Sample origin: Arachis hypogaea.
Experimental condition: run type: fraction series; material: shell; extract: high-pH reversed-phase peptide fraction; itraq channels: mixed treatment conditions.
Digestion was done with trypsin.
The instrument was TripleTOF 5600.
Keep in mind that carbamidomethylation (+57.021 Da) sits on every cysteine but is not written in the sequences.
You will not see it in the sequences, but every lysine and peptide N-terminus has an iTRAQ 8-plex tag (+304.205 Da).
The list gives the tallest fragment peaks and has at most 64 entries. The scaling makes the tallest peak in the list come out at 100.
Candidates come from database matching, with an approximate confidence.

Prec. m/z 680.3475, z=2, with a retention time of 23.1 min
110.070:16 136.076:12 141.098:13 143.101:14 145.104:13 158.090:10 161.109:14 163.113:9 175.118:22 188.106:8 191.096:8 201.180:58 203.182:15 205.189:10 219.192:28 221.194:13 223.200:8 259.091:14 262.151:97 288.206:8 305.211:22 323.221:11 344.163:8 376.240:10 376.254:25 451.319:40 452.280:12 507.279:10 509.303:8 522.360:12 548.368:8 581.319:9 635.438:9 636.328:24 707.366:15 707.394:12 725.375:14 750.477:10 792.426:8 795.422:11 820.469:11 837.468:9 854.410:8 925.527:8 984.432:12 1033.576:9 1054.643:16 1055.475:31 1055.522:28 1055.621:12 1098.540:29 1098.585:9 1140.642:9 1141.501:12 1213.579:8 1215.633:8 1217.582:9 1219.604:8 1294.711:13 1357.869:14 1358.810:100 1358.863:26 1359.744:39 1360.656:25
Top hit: AMEALYDSR (prob. 0.99)
Mods: only the fixed ones
Calculated mass: 1358.6807 Da
Precursor error: -0.2 ppm
Stretches of unproven order: M2-E3, L5-D7
Ions assigned: y(2) (262.151), b(7) (1098.540), b(1) (376.254), b(3) (636.328), cleaved tag (305.211), y(1) (175.118), b(4) (707.366), imm. Y (136.076), y(8) (984.432), y(1)-NH3 (158.090)